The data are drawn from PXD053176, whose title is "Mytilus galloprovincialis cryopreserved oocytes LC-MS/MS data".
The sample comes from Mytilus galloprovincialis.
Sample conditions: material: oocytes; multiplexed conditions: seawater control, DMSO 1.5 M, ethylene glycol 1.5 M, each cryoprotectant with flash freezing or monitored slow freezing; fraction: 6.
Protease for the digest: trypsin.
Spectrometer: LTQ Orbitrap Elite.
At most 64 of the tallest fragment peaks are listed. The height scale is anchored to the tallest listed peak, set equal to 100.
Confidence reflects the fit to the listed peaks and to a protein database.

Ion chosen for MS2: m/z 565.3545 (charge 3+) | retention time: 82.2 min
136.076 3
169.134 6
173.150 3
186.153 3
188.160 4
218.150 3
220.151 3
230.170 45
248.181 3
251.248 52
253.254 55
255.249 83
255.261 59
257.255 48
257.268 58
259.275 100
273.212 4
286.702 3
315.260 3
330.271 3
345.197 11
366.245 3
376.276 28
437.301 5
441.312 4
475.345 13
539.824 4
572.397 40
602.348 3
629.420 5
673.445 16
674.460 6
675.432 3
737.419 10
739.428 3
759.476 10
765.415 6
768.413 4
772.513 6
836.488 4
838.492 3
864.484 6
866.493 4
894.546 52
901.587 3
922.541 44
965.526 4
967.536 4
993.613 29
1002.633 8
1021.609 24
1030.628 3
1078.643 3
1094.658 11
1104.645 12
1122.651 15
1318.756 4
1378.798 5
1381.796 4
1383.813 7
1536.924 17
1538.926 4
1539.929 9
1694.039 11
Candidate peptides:
  [TMT6plex]-DK[TMT6plex]GYVTPVK[TMT6plex] | firm
Modifications: a TMT 6/10/11-plex tag on the N-terminus, a TMT 6/10/11-plex tag on K2 and a TMT 6/10/11-plex tag on K9 | Calculated mass: 1693.0383 Da | Precursor mass error: +2.0 ppm | Backbone bonds with an ion: 7 of 8 | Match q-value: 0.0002 | Order taken from the database: K2-G3
Fragment assignments:
- imm Y, 136.076
- intact tag, 230.170
- y3^2, 286.702
- b1, 345.197
- y1, 376.276
- y2, 475.345
- y3, 572.397
- y4, 673.445
- a2, 674.460
- y8^2, 675.432
- b3, 759.476
- y5, 772.513
- a4, 894.546
- b4, 922.541
- a5, 993.613
- b5, 1021.609
- a6, 1094.658
- b6-H2O, 1104.645
- b6, 1122.651
- precursor, 1694.039